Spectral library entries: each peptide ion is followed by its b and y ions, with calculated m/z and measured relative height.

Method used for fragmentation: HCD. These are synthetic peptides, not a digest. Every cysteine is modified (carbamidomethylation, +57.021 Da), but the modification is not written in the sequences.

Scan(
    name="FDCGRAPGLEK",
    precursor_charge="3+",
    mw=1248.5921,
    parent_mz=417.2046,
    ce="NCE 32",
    productMz=[147.113,263.103,272.160,276.155,318.632,389.239,414.240,446.261,494.256,543.314,551.769,614.351,636.256,707.293,861.367,974.451],
    height=[57,12,4,22,2,5,14,9,75,10,100,6,2,2,5,7],
    annotation=["y1","b2","y5++","y2","b5++","y3","y8++","y4","y9++","y5","y10++","y6","b5","b6","b8","b9"]
)

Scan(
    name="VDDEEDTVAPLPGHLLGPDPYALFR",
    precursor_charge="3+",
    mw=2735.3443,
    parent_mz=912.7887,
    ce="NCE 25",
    productMz=[175.119,215.103,330.130,459.172,588.215,703.242,766.425,776.917,804.289,833.459,851.420,881.986,903.358,917.504,967.038,974.395,978.504,1017.562,1035.526,1075.076,1139.597,1148.610,1184.532,1204.118,1319.145,1552.827],
    height=[3,6,10,9,9,10,25,55,13,4,1,82,18,100,22,12,7,15,21,25,13,7,3,4,4,3],
    annotation=["y1","b2","b3","b4","b5","b6","y6","y14++","b7","y15++","b16++","y16++","b8","y17++","y18++","b9","y8","y19++","y9","y20++","y21++","y10","b11","y22++","y24++","y14"]
)

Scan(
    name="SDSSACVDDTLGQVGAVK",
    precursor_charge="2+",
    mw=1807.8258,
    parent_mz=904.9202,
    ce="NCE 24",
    productMz=[147.113,203.066,246.181,290.098,317.218,374.240,377.130,448.167,473.308,601.367,608.198,658.388,681.340,707.266,716.859,760.375,771.472,803.891,822.293,872.520,937.320,987.547,1038.368,1102.574,1151.452,1201.642,1336.532,1361.673,1432.710,1435.601,1563.659,1662.728],
    height=[14,6,11,5,8,42,3,16,20,6,19,51,12,15,5,7,18,14,8,18,5,26,4,100,6,45,5,57,16,9,4,7],
    annotation=["y1","b2","y2","b3","y3","y4","b4","b5","y5","y6","b6","y7","y13++","b7","y14++","y15++","y8","y16++","b8","y9","b9","y10","b10","y11","b11","y12","b13","y13","y14","b14","b16","b17"]
)